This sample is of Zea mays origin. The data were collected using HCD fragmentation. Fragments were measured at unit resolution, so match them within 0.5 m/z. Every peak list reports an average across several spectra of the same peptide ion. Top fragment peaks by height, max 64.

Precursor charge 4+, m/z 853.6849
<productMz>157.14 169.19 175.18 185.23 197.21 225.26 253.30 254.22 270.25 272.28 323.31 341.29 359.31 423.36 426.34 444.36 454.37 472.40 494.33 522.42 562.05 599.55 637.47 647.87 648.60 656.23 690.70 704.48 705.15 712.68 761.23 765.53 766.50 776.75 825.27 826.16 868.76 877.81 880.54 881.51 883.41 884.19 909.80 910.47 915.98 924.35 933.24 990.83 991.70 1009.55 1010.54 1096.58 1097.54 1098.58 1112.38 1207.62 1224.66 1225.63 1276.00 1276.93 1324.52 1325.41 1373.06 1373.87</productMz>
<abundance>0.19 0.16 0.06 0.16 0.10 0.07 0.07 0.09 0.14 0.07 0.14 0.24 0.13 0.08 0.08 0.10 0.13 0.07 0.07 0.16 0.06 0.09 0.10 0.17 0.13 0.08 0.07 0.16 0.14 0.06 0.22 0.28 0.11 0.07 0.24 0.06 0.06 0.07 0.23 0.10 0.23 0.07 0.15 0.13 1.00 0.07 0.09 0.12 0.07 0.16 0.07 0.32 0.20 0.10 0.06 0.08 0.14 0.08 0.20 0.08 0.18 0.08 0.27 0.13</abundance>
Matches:
- ALSSLPVPPPSDLHQHLGDLLQSEDGADVTFR (firm, 99%)
Modified residues: none
Monoisotopic mass: 3410.7106 Da
Intensity explained: 48%
Bonds covered: 16 of 31
Order not fixed by the main ion series: A1-L2, P6-V7, P10-H16, L17-G18, D19-L21, D25-A27, T30-F31
Fragment matches:
y10: 1096.58
y7 or b8: 765.53
y25(2+): 1373.06
b4-H2O: 341.29
y24(3+) or b25(3+): 883.41
y8: 880.54
y10 13C: 1097.54
y23(2+): 1276.00
a2 or y1-H2O: 157.14
y24(2+) or b25(2+): 1324.52
b2: 185.23
y4: 522.42
y9: 1009.55
y11: 1224.66
b5-H2O: 454.37
b4: 359.31
y8 13C: 881.51
a5: 444.36
y5: 637.47
b3-H2O: 254.22
y3: 423.36
y11-NH3: 1207.62
y11 13C: 1225.63
y9 13C: 1010.54
b3: 272.28
b5: 472.40
b18(2+): 924.35
y1: 175.18
y16(2+): 868.76